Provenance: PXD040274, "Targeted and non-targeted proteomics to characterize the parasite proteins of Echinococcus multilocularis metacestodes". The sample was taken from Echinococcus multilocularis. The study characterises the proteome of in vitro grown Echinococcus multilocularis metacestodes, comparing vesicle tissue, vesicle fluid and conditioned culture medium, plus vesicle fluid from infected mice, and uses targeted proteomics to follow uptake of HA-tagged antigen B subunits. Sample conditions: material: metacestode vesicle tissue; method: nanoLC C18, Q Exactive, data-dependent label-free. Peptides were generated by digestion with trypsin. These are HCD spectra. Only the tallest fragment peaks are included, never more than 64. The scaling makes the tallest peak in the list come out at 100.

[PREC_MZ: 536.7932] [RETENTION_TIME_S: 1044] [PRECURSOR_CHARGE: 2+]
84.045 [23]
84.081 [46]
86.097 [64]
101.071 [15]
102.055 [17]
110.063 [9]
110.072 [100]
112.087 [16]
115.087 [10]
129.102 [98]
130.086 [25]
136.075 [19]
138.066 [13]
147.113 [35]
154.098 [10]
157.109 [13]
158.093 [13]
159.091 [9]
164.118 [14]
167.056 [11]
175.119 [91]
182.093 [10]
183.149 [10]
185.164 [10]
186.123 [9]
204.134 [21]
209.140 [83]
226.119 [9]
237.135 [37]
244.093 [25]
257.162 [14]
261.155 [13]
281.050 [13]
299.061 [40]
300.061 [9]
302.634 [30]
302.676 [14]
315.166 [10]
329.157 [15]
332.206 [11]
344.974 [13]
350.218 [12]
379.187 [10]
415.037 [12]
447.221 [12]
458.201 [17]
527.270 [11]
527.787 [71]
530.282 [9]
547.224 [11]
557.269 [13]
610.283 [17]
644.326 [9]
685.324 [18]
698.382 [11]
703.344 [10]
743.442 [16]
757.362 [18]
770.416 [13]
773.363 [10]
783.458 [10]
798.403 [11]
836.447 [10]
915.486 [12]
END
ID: HVIIYNEGK
Confidence: firm, 99%
Molecular formula: C49H77N13O14 | Bond coverage: 6 of 8 | Source protein: Alpha tocopherol transfer protein (EmuJ_000757800, U6HVU4) | Observed mass: 1071.572 Da
Fragment matches:
84.05 E-H2O immonium
84.08 K-NH3 immonium
86.10 L/I immonium
102.06 E immonium
110.07 H immonium
129.10 y1-H2O
130.09 y1-NH3
136.08 Y immonium
147.11 y1
186.12 y2-H2O
204.13 y2
209.14 a2
237.14 b2
315.17 y3-H2O
332.21 b3-H2O
350.22 b3
447.22 y4
527.79 precursor-H2O^2
610.28 y5
836.45 y7